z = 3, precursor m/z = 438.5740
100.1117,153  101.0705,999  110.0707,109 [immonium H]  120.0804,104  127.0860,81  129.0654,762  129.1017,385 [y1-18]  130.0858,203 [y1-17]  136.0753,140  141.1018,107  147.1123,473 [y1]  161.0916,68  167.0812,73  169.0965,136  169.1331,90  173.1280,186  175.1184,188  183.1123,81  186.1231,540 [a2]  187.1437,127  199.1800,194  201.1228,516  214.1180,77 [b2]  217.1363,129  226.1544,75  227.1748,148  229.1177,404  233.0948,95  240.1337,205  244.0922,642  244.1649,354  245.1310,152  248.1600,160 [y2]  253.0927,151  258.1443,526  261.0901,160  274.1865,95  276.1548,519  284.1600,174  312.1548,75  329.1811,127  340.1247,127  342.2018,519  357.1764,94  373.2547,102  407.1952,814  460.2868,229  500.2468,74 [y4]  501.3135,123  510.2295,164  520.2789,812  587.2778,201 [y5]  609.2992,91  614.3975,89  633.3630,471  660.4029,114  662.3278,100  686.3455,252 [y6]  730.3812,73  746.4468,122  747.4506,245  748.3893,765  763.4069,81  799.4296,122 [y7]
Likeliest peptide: NVTSLIVSHDTK - 90%
Modified residues: none
Theoretical neutral mass: 1312.6987 Da
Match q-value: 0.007
Order not shown by the fragments: N1-V2, T3-L5, H9-D10

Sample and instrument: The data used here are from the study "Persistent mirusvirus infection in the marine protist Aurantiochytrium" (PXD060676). The sample: organism: Aurantiochytrium limacinum; strain: ATCC MYA-1381. Proteolysis was carried out with trypsin. For these measurements the instrument was Orbitrap Fusion Lumos and fragmentation was done by HCD.